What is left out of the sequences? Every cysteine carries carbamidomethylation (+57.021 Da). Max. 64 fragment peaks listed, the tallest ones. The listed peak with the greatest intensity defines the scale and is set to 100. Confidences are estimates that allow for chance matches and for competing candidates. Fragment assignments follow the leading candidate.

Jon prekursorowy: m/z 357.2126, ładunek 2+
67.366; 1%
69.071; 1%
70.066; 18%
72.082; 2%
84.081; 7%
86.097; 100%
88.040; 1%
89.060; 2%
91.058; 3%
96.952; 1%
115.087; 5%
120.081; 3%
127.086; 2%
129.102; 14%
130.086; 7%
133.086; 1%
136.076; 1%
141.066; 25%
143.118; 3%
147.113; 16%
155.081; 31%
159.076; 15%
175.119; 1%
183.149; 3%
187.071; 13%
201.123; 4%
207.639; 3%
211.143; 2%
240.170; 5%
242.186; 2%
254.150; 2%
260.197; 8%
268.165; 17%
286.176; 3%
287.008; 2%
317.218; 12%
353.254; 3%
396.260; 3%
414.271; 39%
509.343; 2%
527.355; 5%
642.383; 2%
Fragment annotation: 147.113 (y1), 260.197 (y2), 317.218 (y3), 414.271 (y4), 207.639 (y4++), 527.355 (y5), 642.383 (y6), 187.071 (b2), 129.102 (y1-H2O), 130.086 (y1-NH3), 242.186 (y2-H2O), 396.260 (y4-H2O), 159.076 (a2), 127.086 (int. PG-CO), 155.081 (int. PG), 183.149 (int. LP-CO), 211.143 (int. LP), 268.165 (int. LPG), 70.066 (imm P), 84.081 (imm K-NH3), 86.097 (imm L/I), 88.040 (imm D)
Assignment: ADLPGLK
Match probability: 50%
Next best: ADIPGLK 50%

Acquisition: Proteins were subjected to digestion with trypsin. The peptide ions were fragmented by HCD.